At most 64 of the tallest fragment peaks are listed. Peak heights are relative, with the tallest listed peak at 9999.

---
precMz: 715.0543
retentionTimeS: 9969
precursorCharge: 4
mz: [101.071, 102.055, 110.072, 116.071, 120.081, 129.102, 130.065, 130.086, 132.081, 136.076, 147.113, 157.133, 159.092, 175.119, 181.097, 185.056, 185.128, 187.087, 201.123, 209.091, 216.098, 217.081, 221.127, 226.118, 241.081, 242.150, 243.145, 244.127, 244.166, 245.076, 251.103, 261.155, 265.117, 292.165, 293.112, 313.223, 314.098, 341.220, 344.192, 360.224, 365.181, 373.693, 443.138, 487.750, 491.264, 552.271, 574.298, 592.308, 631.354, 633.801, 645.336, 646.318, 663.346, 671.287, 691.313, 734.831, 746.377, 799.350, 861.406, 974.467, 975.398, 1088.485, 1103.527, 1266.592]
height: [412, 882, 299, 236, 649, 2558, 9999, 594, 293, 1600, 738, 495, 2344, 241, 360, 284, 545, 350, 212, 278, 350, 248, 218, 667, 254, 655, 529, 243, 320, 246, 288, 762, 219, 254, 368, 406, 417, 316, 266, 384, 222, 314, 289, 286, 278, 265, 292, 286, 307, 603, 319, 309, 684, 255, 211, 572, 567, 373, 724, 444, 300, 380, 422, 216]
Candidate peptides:
1. KNTFTAWS(+79.97)DEESDYEIDDRDVNK, 99%
Mods: phosphorylation on S8 | Molecular formula: C118H174N31O50P | Explained intensity: 53% | Protein's organism: Homo sapiens | Measured neutral mass: 2856.188 Da | Residues the ladder does not order: K1-N2, W7-E10, R19-D20
Annotated peaks: y1 at 147.113; y2 at 261.155; y3 at 360.224; y5 at 631.354; y6 at 746.377; y6(2+) at 373.693; y7 at 861.406; y8(2+) at 487.750; y9 at 1103.527; y9(2+) at 552.271; y10 at 1266.592; y10(2+) at 633.801; y11(2+) at 691.313; y12(2+) at 734.831; y13(2+) at 799.350; b2 at 243.145; b3 at 344.192; b4 at 491.264; b5 at 592.308; b6 at 663.346; y1-H2O at 129.102; y1-NH3 at 130.086; y2-NH3 at 244.127; y6-NH3(2+) at 365.181; b2-NH3 at 226.118; b5-H2O at 574.298; b6-H2O at 645.336; b6-NH3 at 646.318; internal NT at 216.098; internal ES at 217.081; internal DE at 245.076; internal YE-CO at 265.117; internal YE at 293.112; imm. E at 102.055; imm. F at 120.081; imm. Y at 136.076; imm. W at 159.092

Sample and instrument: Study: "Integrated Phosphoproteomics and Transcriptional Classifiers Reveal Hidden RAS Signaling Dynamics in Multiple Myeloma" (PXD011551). The material is from Homo sapiens. Conditions of this sample: health: multiple myeloma; strain: AMO-1; extract: phosphopeptide enrichment (Fe3+-IMAC). Proteolytic enzyme: trypsin. Instrument: Q Exactive Plus (fragmentation by HCD).